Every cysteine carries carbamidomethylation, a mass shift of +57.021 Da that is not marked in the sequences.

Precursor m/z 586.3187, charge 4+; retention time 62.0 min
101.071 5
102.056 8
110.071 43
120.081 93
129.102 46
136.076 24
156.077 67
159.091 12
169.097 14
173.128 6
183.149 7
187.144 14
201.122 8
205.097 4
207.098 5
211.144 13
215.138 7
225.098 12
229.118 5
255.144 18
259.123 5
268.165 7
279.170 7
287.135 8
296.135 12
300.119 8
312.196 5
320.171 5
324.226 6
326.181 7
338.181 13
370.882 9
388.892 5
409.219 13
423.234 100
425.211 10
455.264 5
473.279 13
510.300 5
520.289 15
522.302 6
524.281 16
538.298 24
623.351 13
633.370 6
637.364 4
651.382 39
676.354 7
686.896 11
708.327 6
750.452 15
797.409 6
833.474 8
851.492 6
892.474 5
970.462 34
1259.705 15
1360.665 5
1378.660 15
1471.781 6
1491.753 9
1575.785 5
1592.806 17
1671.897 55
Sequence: LSHSLLVTLASHLPSDFTPAVH [99%]
Modified residues: none
Formula: C107H168N28O31
Theoretical neutral mass: 2341.2430 Da
Backbone bonds with an ion: 16 of 21
Taxon: Bos taurus
Observed mass: 2341.246 Da
Stretches of unproven order: L1-S2, A10-H12, P14-D16
Identified fragments:
101.071 5 none
102.056 8 none
110.071 43 imm(H)
120.081 93 imm(F)
129.102 46 none
136.076 24 none
156.077 67 y1
159.091 12 none
169.097 14 int. PA
173.128 6 a2
183.149 7 int. LP-CO
187.144 14 int. TL-CO
201.122 8 b2
205.097 4 none
207.098 5 none
211.144 13 int. LP
215.138 7 int. TL
225.098 12 int. SH
229.118 5 none
255.144 18 y2
259.123 5 none
268.165 7 int. PAV
279.170 7 none
287.135 8 none
296.135 12 int. ASH
300.119 8 int. PSD
312.196 5 none
320.171 5 b3-H2O
324.226 6 none
326.181 7 y3
338.181 13 b3
370.882 9 none
388.892 5 none
409.219 13 int. LASH
423.234 100 y4
425.211 10 b4
455.264 5 none
473.279 13 none
510.300 5 a5
520.289 15 b5-H2O
522.302 6 none
524.281 16 y5
538.298 24 b5
623.351 13 none
633.370 6 b6-H2O
637.364 4 none
651.382 39 b6
676.354 7 none
686.896 11 b13++
708.327 6 none
750.452 15 b7
797.409 6 none
833.474 8 b8-H2O
851.492 6 b8
892.474 5 none
970.462 34 y9
1259.705 15 b12
1360.665 5 y13-H2O
1378.660 15 y13
1471.781 6 none
1491.753 9 y14
1575.785 5 none
1592.806 17 y15
1671.897 55 b16

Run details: Sample origin: Mus musculus. Measurement was carried out with no protease digestion. Which instrument? Q Exactive.